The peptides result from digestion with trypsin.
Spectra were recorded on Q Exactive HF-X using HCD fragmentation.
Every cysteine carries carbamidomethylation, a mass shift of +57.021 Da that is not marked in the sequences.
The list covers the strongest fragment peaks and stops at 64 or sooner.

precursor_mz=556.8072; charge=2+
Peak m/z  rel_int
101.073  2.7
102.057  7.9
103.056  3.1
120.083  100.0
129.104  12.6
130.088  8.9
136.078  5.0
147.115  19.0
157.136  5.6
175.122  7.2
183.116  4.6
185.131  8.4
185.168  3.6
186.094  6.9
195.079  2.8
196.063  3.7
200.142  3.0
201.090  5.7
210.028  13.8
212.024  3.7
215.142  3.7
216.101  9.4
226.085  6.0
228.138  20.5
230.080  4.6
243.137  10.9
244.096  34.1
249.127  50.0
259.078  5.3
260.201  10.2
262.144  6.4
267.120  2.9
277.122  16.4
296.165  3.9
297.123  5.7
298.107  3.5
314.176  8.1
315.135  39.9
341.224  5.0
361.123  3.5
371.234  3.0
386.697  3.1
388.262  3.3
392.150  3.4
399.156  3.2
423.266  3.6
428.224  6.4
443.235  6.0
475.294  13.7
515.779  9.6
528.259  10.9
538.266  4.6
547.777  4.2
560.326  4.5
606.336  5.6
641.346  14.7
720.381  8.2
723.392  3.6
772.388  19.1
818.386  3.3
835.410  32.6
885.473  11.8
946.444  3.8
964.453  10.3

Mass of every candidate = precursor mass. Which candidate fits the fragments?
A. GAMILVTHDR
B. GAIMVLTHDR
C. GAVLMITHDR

C

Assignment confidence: 0.99
Fragment annotation:
y(1): 175.12
y(4): 528.26
y(5): 641.35
y(6): 772.39
y(6)^2+: 386.70
y(7): 885.47
b(3): 228.14
b(4): 341.22
a(2): 101.07
a(3): 200.14
Likely also present: FEDNMSQIK, charge 2, m/z 556.26; its peaks: y(1) 147.12, y(2) 260.20, b(2) 277.12, y(3) 388.26, b(3) 392.15, y(4) 475.29, y(5) 606.34, y(6) 720.38, y(7) 835.41, y(8) 964.45